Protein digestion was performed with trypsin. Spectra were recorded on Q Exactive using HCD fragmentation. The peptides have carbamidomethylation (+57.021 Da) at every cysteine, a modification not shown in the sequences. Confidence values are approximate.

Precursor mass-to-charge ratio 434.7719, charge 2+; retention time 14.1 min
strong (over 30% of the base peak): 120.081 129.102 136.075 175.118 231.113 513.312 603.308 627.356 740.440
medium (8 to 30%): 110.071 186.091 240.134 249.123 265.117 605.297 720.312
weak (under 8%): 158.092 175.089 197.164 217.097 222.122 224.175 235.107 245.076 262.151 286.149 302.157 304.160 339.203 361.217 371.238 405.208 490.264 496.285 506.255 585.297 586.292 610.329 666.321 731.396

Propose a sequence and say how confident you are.
KLNPLQR (prob. 0.99)

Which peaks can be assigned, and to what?
627.356 y5, 175.118 y1, 740.440 y6, 513.312 y4, 158.092 y1-NH3, 339.203 b3-NH3, 610.329 y5-NH3, 496.285 y4-NH3, 286.149 y2-NH3, 224.175 b2-H2O

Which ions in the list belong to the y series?
y1, y4, y5 and y6.

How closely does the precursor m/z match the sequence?
theoretical_mz=434.7718; error=+0.2 ppm.

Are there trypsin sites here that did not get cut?
missed=1; after K1.

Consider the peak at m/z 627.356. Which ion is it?
For m/z 627.356, the assignment is y5: the last 5 residues (NPLQR), charge 1+.